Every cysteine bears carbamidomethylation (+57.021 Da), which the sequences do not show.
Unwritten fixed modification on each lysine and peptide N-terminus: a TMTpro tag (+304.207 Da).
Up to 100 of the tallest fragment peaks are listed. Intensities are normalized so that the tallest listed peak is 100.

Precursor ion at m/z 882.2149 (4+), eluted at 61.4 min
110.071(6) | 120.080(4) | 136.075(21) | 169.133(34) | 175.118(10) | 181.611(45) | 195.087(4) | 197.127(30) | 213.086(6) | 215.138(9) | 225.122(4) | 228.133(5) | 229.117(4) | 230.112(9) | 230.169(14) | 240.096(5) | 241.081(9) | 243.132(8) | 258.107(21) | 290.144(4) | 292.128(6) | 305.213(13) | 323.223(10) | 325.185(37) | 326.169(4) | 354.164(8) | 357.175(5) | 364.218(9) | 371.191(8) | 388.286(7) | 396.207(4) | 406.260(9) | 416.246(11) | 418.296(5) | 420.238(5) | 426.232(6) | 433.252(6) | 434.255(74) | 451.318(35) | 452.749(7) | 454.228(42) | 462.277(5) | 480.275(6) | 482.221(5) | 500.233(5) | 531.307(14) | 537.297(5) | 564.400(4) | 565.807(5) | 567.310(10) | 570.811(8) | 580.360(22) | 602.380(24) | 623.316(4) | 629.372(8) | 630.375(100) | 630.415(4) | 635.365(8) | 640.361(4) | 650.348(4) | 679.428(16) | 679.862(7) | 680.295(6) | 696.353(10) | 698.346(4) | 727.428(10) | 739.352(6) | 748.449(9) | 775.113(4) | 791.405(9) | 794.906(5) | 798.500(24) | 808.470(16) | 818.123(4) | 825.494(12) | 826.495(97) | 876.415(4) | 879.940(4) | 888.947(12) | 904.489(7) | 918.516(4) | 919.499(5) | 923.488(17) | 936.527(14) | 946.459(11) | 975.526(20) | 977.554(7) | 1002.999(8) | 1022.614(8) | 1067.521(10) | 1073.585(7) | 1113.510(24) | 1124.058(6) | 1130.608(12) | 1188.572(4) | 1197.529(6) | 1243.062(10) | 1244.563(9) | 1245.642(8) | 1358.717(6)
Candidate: EPVPVPVQEIEIDSTTELDGHQEVEK
Confidence: near certain
Close rivals: -
Mods: only the fixed ones
Formula: C142[13C]14H251N33[15N]4O54
Precursor mass error: -2.2 ppm
Intensity explained: 67%
Bond coverage: 21 of 25
Observed mass: 3524.830 Da
Order not shown by the fragments: P6-V7, Q8-E9, S14-T15, T16-E17
Identified fragments: [(110.071, "immonium H"), (169.133, "internal PV-CO"), (195.087, "internal GH"), (197.127, "internal PV"), (215.138, "internal EI-CO"), (225.122, "internal EI-H2O"), (228.133, "internal VQ"), (229.117, "internal ID"), (230.112, "internal QE-CO"), (240.096, "internal QE-H2O"), (243.132, "internal EI"), (258.107, "internal QE"), (305.213, "cleaved tag"), (325.185, "internal PVQ"), (357.175, "internal VQE"), (371.191, "internal QEI"), (406.260, "a1"), (434.255, "b1"), (451.318, "y1"), (454.228, "internal PVQE"), (500.233, "internal QEIE"), (531.307, "b2"), (537.297, "y6++"), (565.807, "y7++"), (567.310, "internal PVQEI"), (580.360, "y2"), (602.380, "a3"), (623.316, "y8++"), (630.375, "b3"), (650.348, "internal PVPVQE"), (679.428, "y3"), (679.862, "y9++"), (696.353, "internal PVQEIE"), (727.428, "b4"), (794.906, "y11++"), (798.500, "a5"), (808.470, "y4"), (826.495, "b5"), (879.940, "y13-H2O++"), (888.947, "y13++"), (918.516, "y5-H2O"), (919.499, "y5-NH3"), (936.527, "y5"), (946.459, "y14++"), (1002.999, "y15++"), (1022.614, "b7"), (1067.521, "y16++"), (1073.585, "y6"), (1124.058, "y17++"), (1130.608, "y7"), (1245.642, "y8"), (1358.717, "y9")]

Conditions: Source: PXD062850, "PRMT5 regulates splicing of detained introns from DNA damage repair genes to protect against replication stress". Sample organism: Homo sapiens. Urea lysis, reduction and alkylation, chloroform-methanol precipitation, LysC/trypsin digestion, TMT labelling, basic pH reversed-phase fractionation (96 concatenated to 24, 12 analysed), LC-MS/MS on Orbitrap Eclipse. Sample details: material: Merkel cell carcinoma cells. Protease: trypsin. Measured on Orbitrap Eclipse (HCD).